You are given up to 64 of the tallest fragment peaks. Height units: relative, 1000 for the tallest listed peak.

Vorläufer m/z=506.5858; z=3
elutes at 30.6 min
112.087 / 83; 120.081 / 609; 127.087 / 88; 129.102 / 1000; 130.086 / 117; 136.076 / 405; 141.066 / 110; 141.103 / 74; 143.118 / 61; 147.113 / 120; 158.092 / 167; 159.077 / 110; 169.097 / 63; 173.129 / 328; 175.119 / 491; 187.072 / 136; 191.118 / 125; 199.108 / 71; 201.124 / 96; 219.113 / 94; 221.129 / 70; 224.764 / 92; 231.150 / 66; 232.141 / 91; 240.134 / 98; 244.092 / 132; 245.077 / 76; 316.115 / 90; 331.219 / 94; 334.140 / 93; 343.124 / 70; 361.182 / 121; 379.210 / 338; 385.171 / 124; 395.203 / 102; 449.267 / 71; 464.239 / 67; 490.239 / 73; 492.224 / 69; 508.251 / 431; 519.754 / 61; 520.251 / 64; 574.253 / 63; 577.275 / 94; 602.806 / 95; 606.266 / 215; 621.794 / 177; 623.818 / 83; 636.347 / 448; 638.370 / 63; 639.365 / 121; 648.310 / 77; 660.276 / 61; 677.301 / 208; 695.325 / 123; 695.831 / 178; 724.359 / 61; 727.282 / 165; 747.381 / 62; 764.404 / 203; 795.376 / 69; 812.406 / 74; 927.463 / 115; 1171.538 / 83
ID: KFADEYQKEFGR (confidence 99%)
Calculated monoisotopic mass: 1516.7310 Da | Precursor error: +3.0 ppm | Share of listed intensity explained: 52% | Backbone bonds with an ion: 10 of 11 | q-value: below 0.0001 | Precursor neutral mass: 1516.736 Da
What each peak is:
120.081: Imm-F
175.119: y1+
636.347: y5+
508.251: y4+
136.076: Imm-Y
379.210: y3+
764.404: y6+
695.831: y11++ isotope
621.794: y10++
158.092: y1-NH3+
187.072: internal AD
191.118: internal FA-CO
695.325: y11++
927.463: y7+
159.077: internal AD-CO
219.113: internal FA
334.140: internal FAD
232.141: y2+
316.115: internal ADE
1171.538: y9+
112.087: Imm-R-NH3
245.077: internal DE
490.239: y4-H2O+
464.239: y7++
520.251: y8-NH3++
574.253: b5-NH3+
747.381: y6-NH3+
519.754: y8-H2O++

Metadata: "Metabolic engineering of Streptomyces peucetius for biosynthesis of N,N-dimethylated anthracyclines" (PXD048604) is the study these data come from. The specimen is from Streptomyces peucetius subsp. caesius. The industrial Streptomyces peucetius strain G001 was engineered with aclarubicin and rhodomycin pathway genes and a dnrS deletion to produce N,N-dimethylated anthracyclines. Label-free quantitative proteomics of the engineered strain MAG304, grown in E1 medium and harvested after 2, 3 or 4 days, was used to check whether the P450 DoxA is abundant enough. Proteins were proteolysed with trypsin. These are HCD spectra acquired on Q Exactive HF.